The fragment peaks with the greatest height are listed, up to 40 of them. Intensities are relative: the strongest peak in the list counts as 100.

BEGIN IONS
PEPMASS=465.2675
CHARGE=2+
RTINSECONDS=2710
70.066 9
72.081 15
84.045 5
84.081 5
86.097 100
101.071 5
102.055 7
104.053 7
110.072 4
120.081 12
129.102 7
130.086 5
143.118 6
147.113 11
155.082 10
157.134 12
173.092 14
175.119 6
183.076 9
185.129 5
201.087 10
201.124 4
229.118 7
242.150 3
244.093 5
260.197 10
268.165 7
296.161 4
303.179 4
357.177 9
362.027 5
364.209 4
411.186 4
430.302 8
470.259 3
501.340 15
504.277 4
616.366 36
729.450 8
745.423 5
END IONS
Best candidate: EAIDAGLLK (0.99)
Molecular formula: C41H72N10O14
Calculated mass: 928.5229 Da
Mass error: -2.7 ppm
Matched intensity: 74%
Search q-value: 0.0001
Protein match: Glutamate synthase [NADPH] large chain (Pden_0488, A1AZA6)
Precursor neutral mass: 928.520 Da
Order taken from the database: E1-A2, G6-L7
Peaks accounted for: 86.097: L/I immonium; 616.366: y6; 501.340: y5; 173.092: a2; 157.134: int(AI-CO); 147.113: y1; 260.197: y2; 201.087: b2; 183.076: b2-H2O; 357.177: int(IDAG); 729.450: y7; 430.302: y4; 129.102: y1-H2O; 102.055: a1; 229.118: int(ID); 84.081: K-NH3 immonium; 130.086: y1-NH3; 84.045: E-H2O immonium; 185.129: int(AI); 244.093: int(DAG); 411.186: b4-H2O; 296.161: b3-H2O; 201.124: int(ID-CO); 242.150: int(AGL)

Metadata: Taxon: Paracoccus denitrificans SD1. Recorded for this sample: material: cells. Proteolysis was carried out with trypsin. The instrument was Orbitrap Exploris 480, and the fragmentation method was HCD.